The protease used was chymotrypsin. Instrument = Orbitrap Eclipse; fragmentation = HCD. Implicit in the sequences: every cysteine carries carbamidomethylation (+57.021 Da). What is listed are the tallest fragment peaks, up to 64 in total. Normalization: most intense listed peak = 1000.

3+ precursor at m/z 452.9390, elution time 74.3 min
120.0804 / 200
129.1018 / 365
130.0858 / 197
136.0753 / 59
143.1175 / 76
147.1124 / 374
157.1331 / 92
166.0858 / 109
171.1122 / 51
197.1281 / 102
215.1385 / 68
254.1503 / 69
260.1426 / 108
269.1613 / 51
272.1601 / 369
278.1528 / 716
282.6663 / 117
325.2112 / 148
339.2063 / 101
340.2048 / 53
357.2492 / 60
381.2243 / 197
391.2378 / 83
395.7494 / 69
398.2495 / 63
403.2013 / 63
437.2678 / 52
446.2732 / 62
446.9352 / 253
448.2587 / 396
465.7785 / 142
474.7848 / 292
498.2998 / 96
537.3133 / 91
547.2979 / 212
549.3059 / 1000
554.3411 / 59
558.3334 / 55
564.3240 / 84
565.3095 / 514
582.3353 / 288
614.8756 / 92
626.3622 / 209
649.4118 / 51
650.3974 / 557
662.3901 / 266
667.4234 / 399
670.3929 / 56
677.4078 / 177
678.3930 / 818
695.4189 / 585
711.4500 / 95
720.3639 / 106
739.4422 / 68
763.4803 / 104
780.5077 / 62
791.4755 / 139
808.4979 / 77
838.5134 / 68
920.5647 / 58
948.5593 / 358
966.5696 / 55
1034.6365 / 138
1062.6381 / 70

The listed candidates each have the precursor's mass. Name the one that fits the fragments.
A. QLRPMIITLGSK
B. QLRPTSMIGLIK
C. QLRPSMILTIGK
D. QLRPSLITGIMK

Which one? D, QLRPSLITGIMK.

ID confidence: 99%
Assignments:
129.1018	y1-H2O
130.0858	y1-NH3
143.1175	int GI-CO
147.1124	y1
171.1122	int GI
197.1281	int IT-H2O
215.1385	int IT
254.1503	int ITG-H2O
260.1426	y2-H2O
272.1601	int ITG
278.1528	y2
282.6663	b5-H2O^2
339.2063	b6-H2O^2
381.2243	b3-NH3
391.2378	y3
395.7494	b7-H2O^2
398.2495	b3
403.2013	int TGIM
446.2732	b8-H2O^2
446.9352	parent-H2O^3
448.2587	y4
474.7848	b9-H2O^2
549.3059	y5
554.3411	a5
558.3334	y10^2
564.3240	b5-H2O
565.3095	b5-NH3
582.3353	b5
614.8756	y11^2
662.3901	y6
667.4234	a6
677.4078	b6-H2O
678.3930	b6-NH3
695.4189	b6
780.5077	a7
791.4755	b7-NH3
808.4979	b7
948.5593	b9-H2O
966.5696	b9
1062.6381	b10-NH3